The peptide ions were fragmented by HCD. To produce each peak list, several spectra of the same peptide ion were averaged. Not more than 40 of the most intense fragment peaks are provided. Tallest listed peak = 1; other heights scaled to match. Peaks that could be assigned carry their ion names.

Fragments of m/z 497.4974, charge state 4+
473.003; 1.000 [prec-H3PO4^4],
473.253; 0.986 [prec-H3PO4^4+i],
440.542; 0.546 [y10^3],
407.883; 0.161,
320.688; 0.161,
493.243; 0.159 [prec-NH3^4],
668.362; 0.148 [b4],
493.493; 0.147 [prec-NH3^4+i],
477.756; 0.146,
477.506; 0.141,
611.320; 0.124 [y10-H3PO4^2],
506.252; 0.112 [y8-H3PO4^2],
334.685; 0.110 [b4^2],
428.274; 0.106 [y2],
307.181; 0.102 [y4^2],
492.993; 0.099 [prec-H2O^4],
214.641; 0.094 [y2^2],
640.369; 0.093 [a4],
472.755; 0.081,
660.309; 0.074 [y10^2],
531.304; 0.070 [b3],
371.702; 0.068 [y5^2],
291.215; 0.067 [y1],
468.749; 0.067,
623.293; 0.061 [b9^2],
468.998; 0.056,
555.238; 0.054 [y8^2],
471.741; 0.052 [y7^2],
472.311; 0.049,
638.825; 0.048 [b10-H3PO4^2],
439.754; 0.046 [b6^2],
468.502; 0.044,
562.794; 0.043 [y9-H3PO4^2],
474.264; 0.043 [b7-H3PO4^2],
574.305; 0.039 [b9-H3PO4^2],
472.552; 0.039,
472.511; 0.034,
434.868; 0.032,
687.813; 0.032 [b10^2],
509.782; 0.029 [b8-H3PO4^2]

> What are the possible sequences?
- (itraq4)-VTWHPLS(ph)AEEGQHK(itraq4)	0.99

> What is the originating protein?
Collagen alpha-1(XIV) chain (Col14a1, Q80X19), residues 643 to 656.